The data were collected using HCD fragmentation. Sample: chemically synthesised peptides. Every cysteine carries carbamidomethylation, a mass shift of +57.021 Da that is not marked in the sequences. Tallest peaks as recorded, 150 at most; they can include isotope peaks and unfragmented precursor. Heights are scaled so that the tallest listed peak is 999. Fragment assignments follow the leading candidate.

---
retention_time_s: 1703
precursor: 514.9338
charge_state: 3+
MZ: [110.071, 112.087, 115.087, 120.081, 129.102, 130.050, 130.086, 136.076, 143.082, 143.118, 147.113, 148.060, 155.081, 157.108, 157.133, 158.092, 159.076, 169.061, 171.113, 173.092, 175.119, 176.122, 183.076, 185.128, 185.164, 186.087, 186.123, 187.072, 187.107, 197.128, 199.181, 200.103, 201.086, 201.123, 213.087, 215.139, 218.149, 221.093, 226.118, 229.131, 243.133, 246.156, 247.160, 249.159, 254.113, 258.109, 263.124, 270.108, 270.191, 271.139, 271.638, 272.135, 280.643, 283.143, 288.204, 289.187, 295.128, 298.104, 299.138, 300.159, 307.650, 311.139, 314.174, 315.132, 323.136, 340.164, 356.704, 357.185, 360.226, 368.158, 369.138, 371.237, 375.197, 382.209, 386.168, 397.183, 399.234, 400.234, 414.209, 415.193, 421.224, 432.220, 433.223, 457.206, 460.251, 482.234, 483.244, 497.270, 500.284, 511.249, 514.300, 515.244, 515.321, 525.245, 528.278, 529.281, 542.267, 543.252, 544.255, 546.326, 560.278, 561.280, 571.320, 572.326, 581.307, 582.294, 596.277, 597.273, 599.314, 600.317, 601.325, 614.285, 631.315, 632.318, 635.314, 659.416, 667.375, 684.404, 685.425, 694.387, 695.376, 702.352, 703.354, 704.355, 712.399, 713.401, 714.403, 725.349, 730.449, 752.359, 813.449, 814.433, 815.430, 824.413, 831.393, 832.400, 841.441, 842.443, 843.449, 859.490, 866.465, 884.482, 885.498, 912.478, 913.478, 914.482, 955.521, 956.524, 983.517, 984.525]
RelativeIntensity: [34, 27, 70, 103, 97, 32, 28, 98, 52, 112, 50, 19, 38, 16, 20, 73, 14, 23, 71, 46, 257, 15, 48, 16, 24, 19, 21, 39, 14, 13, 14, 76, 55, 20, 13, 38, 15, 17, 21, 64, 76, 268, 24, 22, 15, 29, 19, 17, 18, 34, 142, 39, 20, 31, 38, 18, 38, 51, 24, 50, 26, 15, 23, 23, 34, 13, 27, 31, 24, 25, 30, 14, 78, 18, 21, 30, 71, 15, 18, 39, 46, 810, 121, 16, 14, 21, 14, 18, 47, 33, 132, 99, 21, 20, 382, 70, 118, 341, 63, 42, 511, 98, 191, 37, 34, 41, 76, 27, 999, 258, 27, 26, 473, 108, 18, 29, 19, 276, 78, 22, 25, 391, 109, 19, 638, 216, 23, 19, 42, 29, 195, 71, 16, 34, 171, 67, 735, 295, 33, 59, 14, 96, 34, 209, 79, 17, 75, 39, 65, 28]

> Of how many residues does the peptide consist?
14 residues in total.

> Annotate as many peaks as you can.
  175.12 y1
  246.16 y2
  375.20 y3
  432.22 y4
  560.28 y5
  280.64 y5 2+
  631.32 y6
  702.35 y7
  831.39 y8
  270.19 b2
  399.23 b3
  528.28 b4
  599.31 b5
  300.16 b5 2+
  712.40 b6
  356.70 b6 2+
  841.44 b7
  421.22 b7 2+
  912.48 b8
  983.52 b9
  157.11 y1-H2O
  158.09 y1-NH3
  229.13 y2-NH3
  357.19 y3-H2O
  414.21 y4-H2O
  415.19 y4-NH3
  542.27 y5-H2O
  543.25 y5-NH3
  271.64 y5-H2O 2+
  614.29 y6-NH3
  307.65 y6-NH3 2+
  382.21 b3-NH3
  511.25 b4-NH3
  581.31 b5-H2O
  694.39 b6-H2O
  695.38 b6-NH3
  824.41 b7-NH3
  371.24 a3
  500.28 a4
  571.32 a5
  684.40 a6
  813.45 a7
  884.48 a8
  955.52 a9
  115.09 int AA-CO
  143.08 int AA
  157.13 int AL-CO
  159.08 int GE-CO
  169.06 int GE-H2O
  173.09 int EA-CO
  183.08 int EA-H2O
  185.13 int AL
  186.09 int QG
  187.07 int GE
  200.10 int AQ
  201.09 int EA
  215.14 int LE-CO
  243.13 int LE
  258.11 int GEA
  271.14 int AAQ
  315.13 int QGE
  386.17 int AQGE
  112.09 imm. R-NH3
  176.12 y1 13C
  247.16 y2 13C
  400.23 b3 13C
  433.22 y4 13C
  529.28 b4 13C
  544.26 y5-NH3 13C
  561.28 y5 13C
  572.33 a5 13C
  600.32 b5 13C
  601.33 b5 13C2
  632.32 y6 13C
  703.35 y7 13C
  704.36 y7 13C2
  713.40 b6 13C
  714.40 b6 13C2
  832.40 y8 13C
  842.44 b7 13C
  843.45 b7 13C2
  913.48 b8 13C
  914.48 b8 13C2
  956.52 a9 13C
  984.53 b9 13C

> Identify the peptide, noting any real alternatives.
1) RLEEALEAAQGEAR [almost certain]

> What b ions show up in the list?
b2, b3, b4, b5, b6, b7, b8 and b9.